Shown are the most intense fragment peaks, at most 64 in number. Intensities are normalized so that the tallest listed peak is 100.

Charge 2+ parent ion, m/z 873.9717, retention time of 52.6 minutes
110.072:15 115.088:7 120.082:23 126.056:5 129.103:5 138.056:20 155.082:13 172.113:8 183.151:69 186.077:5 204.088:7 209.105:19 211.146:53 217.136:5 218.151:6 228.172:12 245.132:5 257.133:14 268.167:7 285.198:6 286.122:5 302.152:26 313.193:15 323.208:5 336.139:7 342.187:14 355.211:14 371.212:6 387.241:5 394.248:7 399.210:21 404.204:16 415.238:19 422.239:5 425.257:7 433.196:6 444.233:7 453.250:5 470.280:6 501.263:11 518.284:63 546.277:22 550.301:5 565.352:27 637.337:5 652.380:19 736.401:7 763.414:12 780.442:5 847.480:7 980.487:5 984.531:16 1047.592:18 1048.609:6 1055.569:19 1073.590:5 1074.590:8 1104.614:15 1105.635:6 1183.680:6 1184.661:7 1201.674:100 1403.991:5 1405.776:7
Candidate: PLMGFPGPGLQSPLHAK
Certainty: highly likely, 90%
Backbone bonds with an ion: 11 of 16; Neutral mass: 1745.929 Da; Order not shown by the fragments: P1-L2, P8-L10, P13-L14, A16-K17
Ions assigned: 1201.674 is y12+, 183.151 is a2+, 518.284 is a5+, 211.146 is b2+, 565.352 is y5+, 302.152 is internal-GFP, 120.082 is immonium F, 546.277 is b5+, 399.210 is b4+, 209.105 is internal-HA, 652.380 is y6+, 1047.592 is y10+, 1104.614 is y11+, 110.072 is immonium H, 355.211 is y3+, 342.187 is b3+, 155.082 is internal-PG, 763.414 is y7-NH3+, 1405.776 is y14+, 268.167 is internal-PGL, 336.139 is internal-MGF, 1184.661 is y12-NH3+, 371.212 is a4+, 218.151 is y2+, 1183.680 is y12-H2O+, 433.196 is internal-MGFP, 780.442 is y7+, 422.239 is internal-PGPGL, 245.132 is internal-LM, 129.103 is y1-H2O+, 550.301 is internal-PGPGLQ

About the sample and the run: Derived from Homo sapiens. The method of fragmentation was HCD.